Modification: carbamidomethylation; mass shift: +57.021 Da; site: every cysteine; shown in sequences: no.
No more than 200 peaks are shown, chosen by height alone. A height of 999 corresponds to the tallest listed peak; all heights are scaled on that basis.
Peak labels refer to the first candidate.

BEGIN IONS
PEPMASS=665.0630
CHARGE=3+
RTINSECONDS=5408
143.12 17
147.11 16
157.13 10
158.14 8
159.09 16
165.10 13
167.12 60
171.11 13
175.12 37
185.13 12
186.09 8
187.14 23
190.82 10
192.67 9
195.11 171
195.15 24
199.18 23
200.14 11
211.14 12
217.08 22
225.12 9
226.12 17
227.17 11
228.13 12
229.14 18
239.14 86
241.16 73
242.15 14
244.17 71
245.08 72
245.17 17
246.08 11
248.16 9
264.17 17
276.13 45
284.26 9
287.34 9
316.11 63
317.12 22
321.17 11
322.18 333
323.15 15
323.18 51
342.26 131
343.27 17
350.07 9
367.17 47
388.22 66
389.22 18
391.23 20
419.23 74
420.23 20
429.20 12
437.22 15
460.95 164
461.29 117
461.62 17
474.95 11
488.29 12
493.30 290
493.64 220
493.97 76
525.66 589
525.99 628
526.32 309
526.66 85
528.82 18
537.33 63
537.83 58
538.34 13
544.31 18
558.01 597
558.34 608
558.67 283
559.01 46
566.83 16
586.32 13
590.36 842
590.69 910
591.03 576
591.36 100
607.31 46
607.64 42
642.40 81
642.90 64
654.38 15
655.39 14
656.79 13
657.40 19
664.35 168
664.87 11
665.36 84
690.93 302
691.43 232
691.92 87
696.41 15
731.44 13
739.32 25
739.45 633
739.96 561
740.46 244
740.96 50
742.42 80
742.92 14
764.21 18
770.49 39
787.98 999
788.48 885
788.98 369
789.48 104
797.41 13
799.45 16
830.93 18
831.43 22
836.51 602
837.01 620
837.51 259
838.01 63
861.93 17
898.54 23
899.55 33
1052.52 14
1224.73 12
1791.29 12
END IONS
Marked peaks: y1 +R 175.12; y9++ 537.33; y11++ +PI 642.40; y12++ +P 690.93; y13++ +P 739.45; y14++ +P 787.98; y15++ +P 836.51; y15+++ 558.01; y16+++ +P 590.36; b2 +[-17.0265]-QL 225.12; b3 +P 322.18; b4 +P 419.23; y9-NH3++ 528.82; a4 391.23; b3 isotope 323.18; b4 isotope 420.23; y9++ isotope 537.83; y9++ 2nd isotope 538.34; y15+++ isotope 558.34; y15+++ 2nd isotope 558.67; y15+++ 3rd isotope 559.01; y16+++ isotope 590.69; y16+++ 2nd isotope 591.03; y16+++ 3rd isotope 591.36; y11++ isotope 642.90; y12++ isotope 691.43; y12++ 2nd isotope 691.92; y13++ isotope 739.96; y13++ 2nd isotope 740.46; y13++ 3rd isotope 740.96; y14++ isotope 788.48; y14++ 2nd isotope 788.98; y14++ 3rd isotope 789.48; y15++ isotope 837.01; y15++ 2nd isotope 837.51; y15++ 3rd isotope 838.01
Top candidate: [-17.0265]-QLPPPPPPIPPPRPLIQR 90%
PTMs: cyclisation to pyroglutamate on the N-terminus; Formula: C96H153N25O21; Calculated mass: 1992.1673 Da; Precursor error: -0.1 ppm; Share of listed intensity explained: 69%; Source protein: E3 ubiquitin-protein ligase RBBP6 (RBBP6, Q7Z6E9); Organism: Homo sapiens; Order taken from the database: Q1-L2, P8-I9, P10-Q17

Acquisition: The sample analysed here came from Homo sapiens. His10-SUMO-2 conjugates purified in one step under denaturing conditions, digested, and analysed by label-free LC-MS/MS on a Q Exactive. Experimental condition: strain: U2OS; treatment: hydroxyurea; time: 24 h; extract: His10-SUMO-2 conjugate purification (denaturing). The proteins underwent trypsin digestion. Spectra were acquired by HCD fragmentation.